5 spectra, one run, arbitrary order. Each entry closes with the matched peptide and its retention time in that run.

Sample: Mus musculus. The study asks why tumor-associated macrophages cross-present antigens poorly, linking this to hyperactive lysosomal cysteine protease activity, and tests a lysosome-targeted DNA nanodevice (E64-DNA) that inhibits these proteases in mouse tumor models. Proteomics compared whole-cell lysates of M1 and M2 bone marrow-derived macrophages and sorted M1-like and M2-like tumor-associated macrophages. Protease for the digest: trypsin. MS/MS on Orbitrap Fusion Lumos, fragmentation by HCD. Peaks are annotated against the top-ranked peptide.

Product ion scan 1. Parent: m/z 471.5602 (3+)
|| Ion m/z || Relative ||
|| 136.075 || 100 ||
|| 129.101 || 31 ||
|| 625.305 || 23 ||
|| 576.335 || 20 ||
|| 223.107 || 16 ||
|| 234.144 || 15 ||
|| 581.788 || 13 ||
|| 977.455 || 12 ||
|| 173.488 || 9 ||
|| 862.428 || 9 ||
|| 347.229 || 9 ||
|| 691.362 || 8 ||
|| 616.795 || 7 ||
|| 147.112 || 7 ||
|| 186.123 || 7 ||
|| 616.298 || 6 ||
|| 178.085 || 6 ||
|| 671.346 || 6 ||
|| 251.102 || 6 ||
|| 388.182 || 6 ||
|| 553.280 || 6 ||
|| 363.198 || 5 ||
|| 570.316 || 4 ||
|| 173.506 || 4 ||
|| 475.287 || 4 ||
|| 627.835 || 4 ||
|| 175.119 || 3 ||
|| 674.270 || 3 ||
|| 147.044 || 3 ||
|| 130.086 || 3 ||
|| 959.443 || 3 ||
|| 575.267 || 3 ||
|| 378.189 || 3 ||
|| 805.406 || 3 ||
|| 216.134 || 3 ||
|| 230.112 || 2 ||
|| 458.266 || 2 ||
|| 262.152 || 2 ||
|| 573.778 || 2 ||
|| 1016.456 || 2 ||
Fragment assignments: imm. Y = 136.075, y1-H2O = 129.101, y12²⁺ = 625.305, y5 = 576.335, a2 = 223.107, y2 = 234.144, y11²⁺ = 581.788, y9 = 977.455, y8 = 862.428, y3 = 347.229, y6 = 691.362, y12-NH3²⁺ = 616.795, y1 = 147.112, internal GK = 186.123, y12-H2O²⁺ = 616.298, b2 = 251.102, internal SGKD = 388.182, y10²⁺ = 553.280, y4 = 475.287, y1-NH3 = 130.086, y9-H2O = 959.443, y7 = 805.406, y2-H2O = 216.134, internal TQ = 230.112
Peptide: YSGKDGNN[Deamidated]TQLSK
Assignment confidence: very likely
Elution time: 18.5 minutes

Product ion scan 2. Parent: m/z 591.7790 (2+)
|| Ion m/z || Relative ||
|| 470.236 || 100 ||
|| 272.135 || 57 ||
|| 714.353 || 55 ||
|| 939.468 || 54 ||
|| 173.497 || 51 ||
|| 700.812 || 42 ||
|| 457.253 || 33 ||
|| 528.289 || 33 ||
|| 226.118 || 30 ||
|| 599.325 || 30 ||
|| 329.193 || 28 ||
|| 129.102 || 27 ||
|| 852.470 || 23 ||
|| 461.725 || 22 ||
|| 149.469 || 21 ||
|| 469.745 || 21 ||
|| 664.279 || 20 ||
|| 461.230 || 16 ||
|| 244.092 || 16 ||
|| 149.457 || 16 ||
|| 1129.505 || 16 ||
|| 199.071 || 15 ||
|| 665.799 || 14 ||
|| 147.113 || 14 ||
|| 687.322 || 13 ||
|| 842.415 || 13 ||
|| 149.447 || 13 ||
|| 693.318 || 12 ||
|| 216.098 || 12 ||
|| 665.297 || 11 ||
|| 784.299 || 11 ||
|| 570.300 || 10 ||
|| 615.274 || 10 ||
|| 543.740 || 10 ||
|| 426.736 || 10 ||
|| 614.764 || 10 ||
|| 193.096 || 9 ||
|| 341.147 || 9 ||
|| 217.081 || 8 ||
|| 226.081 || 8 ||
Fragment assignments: y10²⁺ = 470.236, y8 = 714.353, y10 = 939.468, y5 = 457.253, y6 = 528.289, internal PQ = 226.118, y7 = 599.325, y3 = 329.193, y10-NH3²⁺ = 461.725, b2 = 244.092, y9 = 842.415, a2 = 216.098, b3 = 341.147, b2-H2O = 226.081
Peptide: NEPQN[Deamidated]AAGAPGR
Assignment confidence: near certain
Elution time: 22.4 minutes

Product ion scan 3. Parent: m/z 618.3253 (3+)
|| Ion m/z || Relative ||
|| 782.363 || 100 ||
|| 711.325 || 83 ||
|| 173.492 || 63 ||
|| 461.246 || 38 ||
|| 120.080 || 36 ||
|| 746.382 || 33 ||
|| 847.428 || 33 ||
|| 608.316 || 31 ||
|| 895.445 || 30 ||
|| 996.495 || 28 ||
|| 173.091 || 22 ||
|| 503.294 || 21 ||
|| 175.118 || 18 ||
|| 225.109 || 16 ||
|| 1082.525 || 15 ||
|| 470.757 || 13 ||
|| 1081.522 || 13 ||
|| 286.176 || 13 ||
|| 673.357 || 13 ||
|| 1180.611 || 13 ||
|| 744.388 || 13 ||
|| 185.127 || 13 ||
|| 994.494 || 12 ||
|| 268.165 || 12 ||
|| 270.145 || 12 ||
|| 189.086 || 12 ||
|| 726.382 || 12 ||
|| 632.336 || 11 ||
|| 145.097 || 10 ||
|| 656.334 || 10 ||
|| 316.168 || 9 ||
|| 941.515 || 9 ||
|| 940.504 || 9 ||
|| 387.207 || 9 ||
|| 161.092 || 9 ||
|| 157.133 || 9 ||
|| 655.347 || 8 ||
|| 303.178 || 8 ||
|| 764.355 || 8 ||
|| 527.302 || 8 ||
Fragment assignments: y7 = 782.363, y6 = 711.325, y4 = 461.246, imm. F = 120.080, y5 = 608.316, y8 = 895.445, y9 = 996.495, internal TA = 173.091, y1 = 175.118, internal ALT = 286.176, b7 = 673.357, y11 = 1180.611, b8 = 744.388, internal AL = 185.127, internal ALT-H2O = 268.165, b3-H2O = 270.145, b2 = 189.086, y14²⁺ = 726.382, internal TA-CO = 145.097, b7-NH3 = 656.334, b10-H2O+i = 941.515, b10-H2O = 940.504, a2 = 161.092, internal AL-CO = 157.133, b7-H2O = 655.347, y2 = 303.178, y7-H2O = 764.355
Peptide: STVNTAVALTLACFGTQR
Assignment confidence: near certain
Elution time: 170.3 minutes

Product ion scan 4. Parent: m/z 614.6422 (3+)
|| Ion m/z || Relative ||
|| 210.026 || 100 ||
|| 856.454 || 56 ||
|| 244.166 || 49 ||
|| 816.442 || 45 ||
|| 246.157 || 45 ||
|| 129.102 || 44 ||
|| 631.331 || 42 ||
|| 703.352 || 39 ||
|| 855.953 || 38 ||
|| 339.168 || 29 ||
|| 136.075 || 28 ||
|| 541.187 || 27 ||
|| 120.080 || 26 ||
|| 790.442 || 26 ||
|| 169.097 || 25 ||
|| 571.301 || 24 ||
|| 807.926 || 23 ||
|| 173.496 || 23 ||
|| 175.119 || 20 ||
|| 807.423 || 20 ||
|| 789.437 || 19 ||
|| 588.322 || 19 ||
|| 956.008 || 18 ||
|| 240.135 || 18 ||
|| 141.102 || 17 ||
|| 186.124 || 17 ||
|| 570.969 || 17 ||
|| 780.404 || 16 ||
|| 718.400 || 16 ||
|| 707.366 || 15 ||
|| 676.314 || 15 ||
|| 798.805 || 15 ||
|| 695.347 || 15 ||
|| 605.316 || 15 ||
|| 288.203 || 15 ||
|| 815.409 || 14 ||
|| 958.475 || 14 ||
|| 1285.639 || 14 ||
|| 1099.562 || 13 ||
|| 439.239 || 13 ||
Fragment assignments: y16²⁺+i = 856.454, y2 = 244.166, y7 = 816.442, y6 = 703.352, y16²⁺ = 855.953, y5-NH3 = 571.301, y15²⁺+i = 807.926, y15²⁺ = 807.423, y5 = 588.322, y16³⁺ = 570.969, y13²⁺ = 707.366, y12 = 1285.639, y10 = 1099.562
Peptide: MPSLKGEGPELDVNMPK
Assignment confidence: near certain
Elution time: 104.8 minutes

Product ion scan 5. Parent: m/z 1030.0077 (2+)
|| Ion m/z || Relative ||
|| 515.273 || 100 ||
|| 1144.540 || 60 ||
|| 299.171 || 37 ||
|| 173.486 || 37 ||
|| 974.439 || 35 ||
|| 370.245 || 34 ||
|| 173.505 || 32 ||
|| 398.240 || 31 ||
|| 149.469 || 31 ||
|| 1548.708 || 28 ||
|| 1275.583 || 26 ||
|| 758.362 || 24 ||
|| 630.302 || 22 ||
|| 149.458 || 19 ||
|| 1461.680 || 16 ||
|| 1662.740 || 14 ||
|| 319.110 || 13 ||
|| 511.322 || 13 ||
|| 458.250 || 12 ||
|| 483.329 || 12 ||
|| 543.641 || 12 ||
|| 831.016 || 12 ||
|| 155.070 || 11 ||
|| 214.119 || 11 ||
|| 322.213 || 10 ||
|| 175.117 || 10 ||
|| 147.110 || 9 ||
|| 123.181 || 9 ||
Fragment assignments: y4 = 515.273, y10 = 1144.540, b3 = 299.171, y8 = 974.439, a4 = 370.245, b4 = 398.240, y13 = 1548.708, y11 = 1275.583, y6 = 758.362, y5 = 630.302, y12 = 1461.680, b5 = 511.322, y3 = 458.250, a5 = 483.329, internal NV = 214.119, y1 = 175.117
Peptide: LANVLSWMGLTDQN[Deamidated]GPWR
Assignment confidence: near certain
Elution time: 179.1 minutes